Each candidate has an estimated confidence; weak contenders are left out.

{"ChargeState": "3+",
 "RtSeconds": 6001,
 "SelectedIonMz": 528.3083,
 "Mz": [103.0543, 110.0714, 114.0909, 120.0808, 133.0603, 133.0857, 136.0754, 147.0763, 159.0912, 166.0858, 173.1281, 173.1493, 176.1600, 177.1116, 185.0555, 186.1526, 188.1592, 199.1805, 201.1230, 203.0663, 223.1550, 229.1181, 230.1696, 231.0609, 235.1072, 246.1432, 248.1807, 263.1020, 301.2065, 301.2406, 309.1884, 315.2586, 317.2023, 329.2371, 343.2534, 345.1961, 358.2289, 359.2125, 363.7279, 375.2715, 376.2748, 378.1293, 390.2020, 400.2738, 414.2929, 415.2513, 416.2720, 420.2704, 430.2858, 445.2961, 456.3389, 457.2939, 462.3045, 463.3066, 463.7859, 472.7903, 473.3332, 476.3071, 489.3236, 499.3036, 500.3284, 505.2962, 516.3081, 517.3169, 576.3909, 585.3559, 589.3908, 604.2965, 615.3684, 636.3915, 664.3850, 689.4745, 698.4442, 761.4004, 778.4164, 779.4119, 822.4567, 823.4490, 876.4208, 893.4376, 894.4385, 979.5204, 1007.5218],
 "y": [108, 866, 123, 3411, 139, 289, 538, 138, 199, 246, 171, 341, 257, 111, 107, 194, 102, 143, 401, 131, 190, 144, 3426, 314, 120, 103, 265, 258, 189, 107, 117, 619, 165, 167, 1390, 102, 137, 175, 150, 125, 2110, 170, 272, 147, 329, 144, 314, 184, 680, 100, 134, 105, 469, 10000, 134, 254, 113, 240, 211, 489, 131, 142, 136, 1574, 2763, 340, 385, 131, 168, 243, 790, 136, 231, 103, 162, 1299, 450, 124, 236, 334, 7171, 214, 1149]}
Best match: [TMT6plex]-ISSFDDLISK[TMT6plex]
How sure: 0.99
Also possible: -
Modified residues: a TMT 6/10/11-plex tag on the N-terminus and a TMT 6/10/11-plex tag on K10
Theoretical neutral mass: 1581.9020 Da
Precursor mass error: +0.7 ppm
Matched intensity: 77%
Bonds covered: 9 of 9
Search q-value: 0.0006
Measured neutral mass: 1581.903 Da
Termini: one end was not made by the enzyme
Order not shown by the fragments: none
Labelled peaks: 463.3066 = y2, 894.4385 = b6, 230.1696 = cleaved tag, 120.0808 = immonium F, 576.3909 = y3, 376.2748 = y1, 517.3169 = b3, 343.2534 = b1, 779.4119 = b5, 1007.5218 = b7, 664.3850 = b4, 430.2858 = b2, 315.2586 = a1, 499.3036 = b3-H2O, 201.1230 = int IS, 231.0609 = int DD, 263.1020 = int FD, 636.3915 = a4, 876.4208 = b6-H2O, 489.3236 = a3, 173.1281 = int IS-CO, 378.1293 = int FDD, 229.1181 = int DL, 689.4745 = y4, 203.0663 = int DD-CO, 235.1072 = int SF, 761.4004 = b5-H2O, 445.2961 = y2-H2O

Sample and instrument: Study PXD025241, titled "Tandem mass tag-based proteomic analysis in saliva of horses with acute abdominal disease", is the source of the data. The sample analysed here came from Equus caballus. The sample: material: saliva; mixed conditions: acute abdominal disease and healthy horses with pooled internal standard. Enzymatic digestion was performed using trypsin. Acquisition was done on Q Exactive Plus.